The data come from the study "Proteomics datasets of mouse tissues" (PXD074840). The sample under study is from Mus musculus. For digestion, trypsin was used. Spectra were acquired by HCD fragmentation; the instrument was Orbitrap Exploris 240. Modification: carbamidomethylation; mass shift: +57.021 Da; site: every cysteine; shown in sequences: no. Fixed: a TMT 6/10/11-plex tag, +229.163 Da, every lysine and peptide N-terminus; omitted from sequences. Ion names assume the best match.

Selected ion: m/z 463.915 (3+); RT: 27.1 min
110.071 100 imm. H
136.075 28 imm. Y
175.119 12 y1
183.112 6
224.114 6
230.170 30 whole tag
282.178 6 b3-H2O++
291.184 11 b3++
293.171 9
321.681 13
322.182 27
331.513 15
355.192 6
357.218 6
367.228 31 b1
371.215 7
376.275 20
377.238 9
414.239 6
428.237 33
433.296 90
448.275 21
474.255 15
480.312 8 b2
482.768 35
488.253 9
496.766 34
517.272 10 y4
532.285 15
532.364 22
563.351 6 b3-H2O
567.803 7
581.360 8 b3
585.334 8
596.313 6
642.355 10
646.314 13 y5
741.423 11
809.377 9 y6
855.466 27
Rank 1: HLTYENVER, very high, 99%
Modifications: only the fixed ones; Chemical formula: C58[13C]4H97N16[15N]O19; Bond coverage: 6 of 8; Neutral mass: 1388.723 Da; Stretches of unproven order: N6-E8
Probable co-eluting peptide: FAHGVNHAAGQVGK (4+), giving y1 376.275, y2 433.296, b2 448.275, y3 532.364, b3 585.334, b4 642.355, b5 741.423, b6 855.466